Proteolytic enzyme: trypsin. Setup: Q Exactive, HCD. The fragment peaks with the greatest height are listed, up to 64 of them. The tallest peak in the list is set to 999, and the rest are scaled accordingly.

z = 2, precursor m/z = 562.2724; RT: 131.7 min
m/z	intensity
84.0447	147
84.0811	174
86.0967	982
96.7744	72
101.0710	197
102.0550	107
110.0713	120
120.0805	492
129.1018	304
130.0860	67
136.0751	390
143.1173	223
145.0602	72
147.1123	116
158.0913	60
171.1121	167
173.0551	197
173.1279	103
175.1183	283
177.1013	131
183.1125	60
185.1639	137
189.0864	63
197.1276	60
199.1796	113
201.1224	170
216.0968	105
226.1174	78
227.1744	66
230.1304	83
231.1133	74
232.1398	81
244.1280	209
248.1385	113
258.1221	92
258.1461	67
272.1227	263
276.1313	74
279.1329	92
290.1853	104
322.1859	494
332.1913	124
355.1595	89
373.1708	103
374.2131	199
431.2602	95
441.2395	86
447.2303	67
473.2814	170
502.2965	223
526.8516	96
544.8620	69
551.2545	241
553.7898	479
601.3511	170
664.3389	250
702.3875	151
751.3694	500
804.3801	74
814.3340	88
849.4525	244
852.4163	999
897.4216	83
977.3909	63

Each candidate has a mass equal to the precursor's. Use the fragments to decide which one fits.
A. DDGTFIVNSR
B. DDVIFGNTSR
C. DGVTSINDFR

DGVTSINDFR (C). In terms of matched b and y ions, the counts are 1 for A, 1 for B and 9 for C.

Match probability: 99%
Matched peaks:
175.1183	y1 +R
322.1859	y2 +F
551.2545	y4 +ND
664.3389	y5 +I
751.3694	y6 +S
852.4163	y7 +T
173.0551	b2 +DG
272.1227	b3 +V
373.1708	b4 +T
158.0913	y1-NH3
355.1595	b4-H2O
145.0602	a2
244.1280	a3
173.1279	internal-VT-CO
183.1125	internal-VT-H2O
189.0864	internal-TS
201.1224	internal-VT
258.1461	internal-GVT
86.0967	imm(L/I)
120.0805	imm(F)
Likely also present: QFFTQVAAGR, 2+, precursor 562.79. Ions: y2 232.1398, b2 276.1313, y4 374.2131, y5 473.2814, y7 702.3875, y8 849.4525